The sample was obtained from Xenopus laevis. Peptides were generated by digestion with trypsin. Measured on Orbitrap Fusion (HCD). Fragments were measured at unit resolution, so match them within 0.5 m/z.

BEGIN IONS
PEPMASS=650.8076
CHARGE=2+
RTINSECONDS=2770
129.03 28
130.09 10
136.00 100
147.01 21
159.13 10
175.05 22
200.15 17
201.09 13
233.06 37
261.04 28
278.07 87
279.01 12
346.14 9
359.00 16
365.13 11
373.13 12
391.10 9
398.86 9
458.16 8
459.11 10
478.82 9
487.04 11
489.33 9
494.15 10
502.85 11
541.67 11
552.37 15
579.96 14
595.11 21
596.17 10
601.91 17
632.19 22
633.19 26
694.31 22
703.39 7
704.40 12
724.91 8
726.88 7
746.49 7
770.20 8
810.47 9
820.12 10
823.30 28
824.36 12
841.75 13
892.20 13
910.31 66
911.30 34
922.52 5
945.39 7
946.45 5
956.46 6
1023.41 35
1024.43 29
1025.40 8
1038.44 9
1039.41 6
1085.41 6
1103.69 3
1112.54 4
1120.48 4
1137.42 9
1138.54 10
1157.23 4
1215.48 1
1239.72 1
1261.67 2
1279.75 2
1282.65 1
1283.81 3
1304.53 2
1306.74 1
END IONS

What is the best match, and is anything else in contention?
YNLSEVTESMK
Match confidence: 0.99

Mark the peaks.
129.03 is y1-H2O; 147.01 is y1; 261.04 is b2-NH3 or y2-NH3; 278.07 is y2 or b2; 365.13 is y3; 373.13 is b3-H2O; 391.10 is b3; 494.15 is y4; 595.11 is y5; 596.17 is y5 M+1; 694.31 is y6; 823.30 is y7; 824.36 is y7 M+1; 910.31 is y8; 911.30 is y8 M+1; 1023.41 is y9; 1024.43 is y9 M+1; 1120.48 is y10-NH3; 1137.42 is y10

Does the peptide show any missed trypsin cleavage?
The peptide contains none.

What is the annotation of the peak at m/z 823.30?
The m/z 823.30 peak is y7, meaning the last 7 residues (EVTESMK), charge 1+.

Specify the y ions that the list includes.
y1, y3, y4, y5, y6, y7, y8, y9 and y10.